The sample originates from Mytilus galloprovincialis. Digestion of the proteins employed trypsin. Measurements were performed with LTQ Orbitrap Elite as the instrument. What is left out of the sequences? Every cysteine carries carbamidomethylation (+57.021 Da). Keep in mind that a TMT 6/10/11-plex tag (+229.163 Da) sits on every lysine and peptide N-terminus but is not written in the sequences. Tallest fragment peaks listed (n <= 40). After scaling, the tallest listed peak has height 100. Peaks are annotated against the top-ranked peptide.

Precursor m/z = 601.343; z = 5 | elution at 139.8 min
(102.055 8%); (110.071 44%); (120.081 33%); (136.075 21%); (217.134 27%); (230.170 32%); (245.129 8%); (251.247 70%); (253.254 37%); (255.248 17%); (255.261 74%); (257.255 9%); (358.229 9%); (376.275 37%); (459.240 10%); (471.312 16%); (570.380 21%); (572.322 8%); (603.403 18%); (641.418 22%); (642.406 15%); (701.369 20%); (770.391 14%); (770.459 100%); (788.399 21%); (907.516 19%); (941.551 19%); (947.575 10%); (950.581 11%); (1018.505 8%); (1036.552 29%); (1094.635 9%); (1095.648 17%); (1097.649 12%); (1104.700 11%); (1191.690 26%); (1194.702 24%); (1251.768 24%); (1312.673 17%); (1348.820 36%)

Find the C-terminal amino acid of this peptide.
Lysine (K)

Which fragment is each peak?
376.275: y_1 | 1104.700: y_5 | 1251.768: y_6 | 1348.820: y_7 | 358.229: b_1 | 471.312: b_2 | 570.380: b_3 | 641.418: b_4 | 770.459: b_5 | 907.516: b_6 | 1036.552: b_7 | 1312.673: b_9 | 217.134: int(PF-CO) | 245.129: int(PF) | 102.055: imm(E) | 110.071: imm(H) | 120.081: imm(F) | 230.170: cleaved tag

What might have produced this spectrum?
QIVAEHEFEAGTLPFEELKK - secure, 99%
Likely interfering peptide: NDLESFTYNLK, charge 3, m/z 601.33; its peaks: 459.240: b_2 | 572.322: b_3 | 603.403: y_3 | 701.369: b_4 | 788.399: b_5